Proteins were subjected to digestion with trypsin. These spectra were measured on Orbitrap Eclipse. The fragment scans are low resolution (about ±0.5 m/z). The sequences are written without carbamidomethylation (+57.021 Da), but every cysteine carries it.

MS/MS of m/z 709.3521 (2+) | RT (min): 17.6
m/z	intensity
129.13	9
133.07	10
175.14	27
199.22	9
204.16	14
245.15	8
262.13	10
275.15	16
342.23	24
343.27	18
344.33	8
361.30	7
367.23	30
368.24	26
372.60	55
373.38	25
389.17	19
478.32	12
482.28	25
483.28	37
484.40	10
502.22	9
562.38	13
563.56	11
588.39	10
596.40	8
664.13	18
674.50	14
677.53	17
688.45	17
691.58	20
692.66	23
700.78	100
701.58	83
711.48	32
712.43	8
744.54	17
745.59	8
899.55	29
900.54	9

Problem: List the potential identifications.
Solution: CNNLGDRVQVSR (prob. 99%)

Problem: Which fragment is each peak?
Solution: 175.14: y1 | 262.13: y2 | 361.30: y3 | 588.39: y5 | 744.54: y6 | 372.60: y6++ | 275.15: b2 | 389.17: b3 | 502.22: b4 | 245.15: y2-NH3 | 899.55: y8-NH3 | 133.07: a1 | 700.78: precursor-H2O++ | 745.59: y6 iso1 | 900.54: y8-NH3 iso1